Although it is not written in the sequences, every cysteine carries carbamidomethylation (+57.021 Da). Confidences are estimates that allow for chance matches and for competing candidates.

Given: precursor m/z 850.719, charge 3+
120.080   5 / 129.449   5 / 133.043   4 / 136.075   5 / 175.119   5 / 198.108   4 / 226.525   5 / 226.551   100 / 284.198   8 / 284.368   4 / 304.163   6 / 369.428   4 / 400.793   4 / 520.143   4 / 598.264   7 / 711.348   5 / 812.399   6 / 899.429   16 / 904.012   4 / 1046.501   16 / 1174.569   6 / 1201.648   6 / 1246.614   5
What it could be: {"VAIVGNGDCASTCAQFSTLMYER": "90%"}
Mods: only the fixed ones | Molecular formula: C106H168N30O37S3 | Theoretical neutral mass: 2549.1349 Da | Intensity explained: 38% | Order not shown by the fragments: V1-I3, V4-A14, M20-Y21
Ions assigned:
m/z 1046.50: y8
m/z 899.43: y7
m/z 284.20: b3
m/z 598.26: y4
m/z 812.40: y6
m/z 1174.57: y9
m/z 304.16: y2
m/z 120.08: immonium F
m/z 175.12: y1
m/z 711.35: y5
m/z 136.08: immonium Y
m/z 133.04: immonium C(cam)

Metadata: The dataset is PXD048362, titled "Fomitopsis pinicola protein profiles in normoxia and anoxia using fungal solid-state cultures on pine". Sample organism: Fomitopsis pinicola. Digested with trypsin. Spectra from Orbitrap Exploris 480.